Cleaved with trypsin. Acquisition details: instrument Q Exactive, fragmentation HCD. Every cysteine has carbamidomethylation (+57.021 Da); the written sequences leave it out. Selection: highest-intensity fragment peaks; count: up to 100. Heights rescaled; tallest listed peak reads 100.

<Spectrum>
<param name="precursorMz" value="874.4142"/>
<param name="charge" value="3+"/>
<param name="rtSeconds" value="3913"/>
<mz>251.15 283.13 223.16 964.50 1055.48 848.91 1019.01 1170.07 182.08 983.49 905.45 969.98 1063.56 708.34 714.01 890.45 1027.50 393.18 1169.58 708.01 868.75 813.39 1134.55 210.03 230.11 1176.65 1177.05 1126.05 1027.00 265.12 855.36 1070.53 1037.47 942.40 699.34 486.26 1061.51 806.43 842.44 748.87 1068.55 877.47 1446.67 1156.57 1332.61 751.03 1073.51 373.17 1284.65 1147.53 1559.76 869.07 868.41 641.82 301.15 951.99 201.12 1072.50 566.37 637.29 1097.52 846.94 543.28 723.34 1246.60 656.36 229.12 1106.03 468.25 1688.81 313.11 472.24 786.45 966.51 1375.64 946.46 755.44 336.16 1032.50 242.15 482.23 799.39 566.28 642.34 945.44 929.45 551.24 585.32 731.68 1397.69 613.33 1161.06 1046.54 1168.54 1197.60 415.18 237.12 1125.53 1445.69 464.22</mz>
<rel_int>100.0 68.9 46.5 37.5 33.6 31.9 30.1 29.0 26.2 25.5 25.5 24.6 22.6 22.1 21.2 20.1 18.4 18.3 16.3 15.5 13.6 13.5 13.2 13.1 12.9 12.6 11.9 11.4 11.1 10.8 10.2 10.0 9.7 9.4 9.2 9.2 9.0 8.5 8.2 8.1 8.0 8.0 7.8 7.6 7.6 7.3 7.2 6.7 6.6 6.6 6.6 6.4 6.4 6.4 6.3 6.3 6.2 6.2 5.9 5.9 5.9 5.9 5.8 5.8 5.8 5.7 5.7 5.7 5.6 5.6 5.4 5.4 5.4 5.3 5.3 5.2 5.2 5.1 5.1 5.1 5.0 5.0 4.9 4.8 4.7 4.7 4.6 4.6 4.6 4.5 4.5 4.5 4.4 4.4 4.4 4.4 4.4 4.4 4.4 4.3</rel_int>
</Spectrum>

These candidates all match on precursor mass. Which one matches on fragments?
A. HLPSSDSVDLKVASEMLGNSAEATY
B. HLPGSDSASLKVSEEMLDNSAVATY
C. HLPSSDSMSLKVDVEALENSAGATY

Selected: C, HLPSSDSMSLKVDVEALENSAGATY.

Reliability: secure, 99%
Peaks accounted for:
* 182.08 = y1
* 201.12 = SL internal
* 223.16 = a2
* 229.12 = VE internal
* 230.11 = GAT internal
* 251.15 = b2
* 265.12 = y2-H2O
* 283.13 = y2
* 301.15 = AGAT internal
* 336.16 = y3-H2O
* 393.18 = y4-H2O
* 415.18 = DVEA internal
* 464.22 = y5-H2O
* 482.23 = y5
* 551.24 = y6-H2O
* 637.29 = b6
* 641.82 = b12^2
* 699.34 = b13^2
* 748.87 = b14^2
* 813.39 = b15^2
* 848.91 = b16^2
* 855.36 = b8
* 868.41 = p-H2O^3
* 868.75 = p-NH3^3
* 905.45 = b17^2
* 942.40 = b9
* 969.98 = b18^2
* 1027.00 = b19^2
* 1027.50 = b19^2 isotope
* 1037.47 = b10-H2O
* 1055.48 = b10
* 1061.51 = b20-H2O^2
* 1097.52 = b21-NH3^2
* 1106.03 = b21^2
* 1125.53 = b22-H2O^2
* 1134.55 = b22^2
* 1161.06 = b23-H2O^2
* 1170.07 = b23^2
* 1177.05 = y23-H2O^2
* 1397.69 = b13